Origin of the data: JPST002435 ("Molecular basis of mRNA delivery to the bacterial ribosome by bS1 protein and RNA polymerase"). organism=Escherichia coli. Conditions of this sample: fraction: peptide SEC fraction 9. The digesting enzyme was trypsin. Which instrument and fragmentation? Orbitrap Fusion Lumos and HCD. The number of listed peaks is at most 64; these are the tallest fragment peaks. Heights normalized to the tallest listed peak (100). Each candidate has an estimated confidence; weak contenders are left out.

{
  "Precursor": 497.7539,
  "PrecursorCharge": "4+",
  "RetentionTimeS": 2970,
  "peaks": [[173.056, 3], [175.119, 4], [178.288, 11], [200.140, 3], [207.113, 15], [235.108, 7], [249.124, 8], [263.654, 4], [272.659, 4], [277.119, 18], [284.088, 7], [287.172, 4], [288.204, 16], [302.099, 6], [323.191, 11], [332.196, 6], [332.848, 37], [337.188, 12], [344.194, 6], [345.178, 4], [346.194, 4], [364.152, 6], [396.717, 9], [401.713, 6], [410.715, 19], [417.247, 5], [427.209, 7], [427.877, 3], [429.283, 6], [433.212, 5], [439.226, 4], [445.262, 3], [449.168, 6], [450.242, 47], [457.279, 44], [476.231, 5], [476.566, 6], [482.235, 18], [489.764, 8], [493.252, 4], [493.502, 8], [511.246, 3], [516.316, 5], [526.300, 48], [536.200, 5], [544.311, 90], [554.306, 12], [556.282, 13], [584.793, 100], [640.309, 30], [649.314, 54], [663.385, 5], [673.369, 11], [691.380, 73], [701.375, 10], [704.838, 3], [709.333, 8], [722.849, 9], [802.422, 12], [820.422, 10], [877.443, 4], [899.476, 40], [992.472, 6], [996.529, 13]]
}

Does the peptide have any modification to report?
Modifications to report: none.

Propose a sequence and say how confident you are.
* KASGLSFEGDPPTFHELR (confidence 99%)

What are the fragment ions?
y(1) (175.12), y(2) (288.20), y(3) (417.25), y(4) (554.31), y(5) (701.38), y(6) (802.42), y(6)++ (401.71), y(7) (899.48), y(7)++ (450.24), y(8) (996.53), y(8)+++ (332.85), y(9)++ (556.28), y(10)++ (584.79), y(11)++ (649.31), y(11)+++ (433.21), y(12)++ (722.85), y(12)+++ (482.24), y(13)+++ (511.25), b(2) (200.14), b(3) (287.17), b(4) (344.19), b(5) (457.28), b(6) (544.31), b(6)++ (272.66), b(7) (691.38), b(7)++ (346.19), b(8) (820.42), b(8)++ (410.72), b(9) (877.44), b(9)++ (439.23), b(10) (992.47), y(8)-H2O++ (489.76), y(11)-H2O++ (640.31), b(6)-H2O (526.30), b(6)-H2O++ (263.65), b(7)-H2O (673.37), b(7)-H2O++ (337.19), b(14)-NH3++ (709.33), a(5) (429.28), a(6) (516.32), a(7) (663.39), precursor-H2O++++ (493.25), precursor-NH3++++ (493.50), GD internal (173.06), SF-CO internal (207.11), SF internal (235.11), TF internal (249.12), FE internal (277.12), EGD-H2O internal (284.09), EGD internal (302.10), SGLS internal (345.18), SFE internal (364.15), FEGD internal (449.17)

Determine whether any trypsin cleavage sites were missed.
Number missed: 1, directly after K1.